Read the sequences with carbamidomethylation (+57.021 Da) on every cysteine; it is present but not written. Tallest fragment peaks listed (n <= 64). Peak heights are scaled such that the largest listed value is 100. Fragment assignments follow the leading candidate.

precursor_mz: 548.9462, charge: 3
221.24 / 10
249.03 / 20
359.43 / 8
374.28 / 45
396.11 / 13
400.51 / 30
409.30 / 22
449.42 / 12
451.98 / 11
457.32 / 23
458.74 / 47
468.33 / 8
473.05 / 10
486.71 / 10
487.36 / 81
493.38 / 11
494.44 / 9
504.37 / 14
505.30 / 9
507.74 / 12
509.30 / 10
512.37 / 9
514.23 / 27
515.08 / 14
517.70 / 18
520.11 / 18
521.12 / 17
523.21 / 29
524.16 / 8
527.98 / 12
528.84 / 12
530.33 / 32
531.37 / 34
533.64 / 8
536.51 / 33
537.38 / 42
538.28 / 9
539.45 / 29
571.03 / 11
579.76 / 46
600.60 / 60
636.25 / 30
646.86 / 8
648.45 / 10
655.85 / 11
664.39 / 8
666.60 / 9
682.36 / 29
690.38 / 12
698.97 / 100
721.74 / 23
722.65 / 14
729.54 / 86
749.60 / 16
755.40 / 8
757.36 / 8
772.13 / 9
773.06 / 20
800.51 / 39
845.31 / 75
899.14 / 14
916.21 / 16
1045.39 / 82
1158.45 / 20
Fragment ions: a2 221.24 | b2 249.03 | y3 374.28 | b3 396.11 | b8 2+ 458.74 | y4 487.36 | b9-H2O 2+ 514.23 | b9 2+ 523.21 | y9 2+ 539.45 | b10-H2O 2+ 571.03 | b10 2+ 579.76 | y5 600.60 | b11 2+ 636.25 | b6-H2O 664.39 | b6 682.36 | y12 2+ 698.97 | y6 729.54 | y7 800.51 | b7 845.31 | b9 1045.39 | b10 1158.45
Match: TFFGDNYAELLNIK
Assignment confidence: 99%
Elemental formula: C77H113N17O23 | Calculated mass: 1643.8195 Da | Error: -1.7 ppm | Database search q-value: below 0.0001 | Observed mass: 1643.817 Da | Order taken from the database: T1-F2, G4-D5, N12-K14

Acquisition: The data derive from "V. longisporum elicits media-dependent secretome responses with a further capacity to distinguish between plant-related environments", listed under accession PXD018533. Sample organism: Verticillium longisporum. Recorded for this sample: strain: Vl43; material: culture supernatant (exoproteome); medium: simulated xylem medium; time: 4 days in test medium after 4 days pre-culture. The peptides come from proteins digested with trypsin. MS2 spectra: CID, acquired on LTQ Orbitrap Velos. Low-resolution MS/MS; allow 0.5 m/z on fragment masses.